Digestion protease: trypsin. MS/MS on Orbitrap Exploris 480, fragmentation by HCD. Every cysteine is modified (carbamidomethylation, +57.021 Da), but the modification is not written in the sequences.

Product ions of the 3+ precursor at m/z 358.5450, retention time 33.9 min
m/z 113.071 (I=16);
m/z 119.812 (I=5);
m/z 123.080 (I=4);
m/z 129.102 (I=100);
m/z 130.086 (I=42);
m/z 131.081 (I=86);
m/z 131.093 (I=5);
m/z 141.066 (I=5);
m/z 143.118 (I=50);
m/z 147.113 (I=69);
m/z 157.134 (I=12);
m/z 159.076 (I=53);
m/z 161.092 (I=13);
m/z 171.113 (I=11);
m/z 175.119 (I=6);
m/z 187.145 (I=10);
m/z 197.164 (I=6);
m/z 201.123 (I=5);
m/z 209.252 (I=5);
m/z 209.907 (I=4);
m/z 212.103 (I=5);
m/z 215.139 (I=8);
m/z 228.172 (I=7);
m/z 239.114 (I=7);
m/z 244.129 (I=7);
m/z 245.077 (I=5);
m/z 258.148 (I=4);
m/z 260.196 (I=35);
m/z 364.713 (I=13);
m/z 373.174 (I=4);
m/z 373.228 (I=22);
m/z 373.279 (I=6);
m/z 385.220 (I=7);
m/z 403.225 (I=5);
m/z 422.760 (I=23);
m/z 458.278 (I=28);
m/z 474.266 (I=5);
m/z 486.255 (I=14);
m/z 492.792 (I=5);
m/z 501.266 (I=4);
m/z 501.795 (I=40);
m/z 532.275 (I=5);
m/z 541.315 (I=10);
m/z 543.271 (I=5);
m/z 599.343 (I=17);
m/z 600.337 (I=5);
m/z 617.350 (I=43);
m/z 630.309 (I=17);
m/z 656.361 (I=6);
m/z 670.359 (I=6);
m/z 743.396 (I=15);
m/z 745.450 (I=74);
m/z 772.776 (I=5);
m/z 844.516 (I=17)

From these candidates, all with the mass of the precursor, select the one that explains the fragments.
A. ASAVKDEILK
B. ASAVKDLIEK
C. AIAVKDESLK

The peptide is ASAVKDEILK (A).

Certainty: 0.99
Marked peaks: y1-18 at 129.102, y1-17 at 130.086, a2 at 131.081, b2-18 at 141.066, int AV-28 at 143.118, y1 at 147.113, b2 at 159.076, int AV at 171.113, y3(2+) at 187.145, b3-18 at 212.103, int VK at 228.172, int KD at 244.129, int DE at 245.077, y2 at 260.196, y6-17(2+) at 364.713, int KDE at 373.174, y6(2+) at 373.228, y3 at 373.279, y7(2+) at 422.760, y8(2+) at 458.278, int KDEI at 486.255, y9-18(2+) at 492.792, y9(2+) at 501.795, y5-18 at 599.343, y5 at 617.350, y6 at 745.450, y7 at 844.516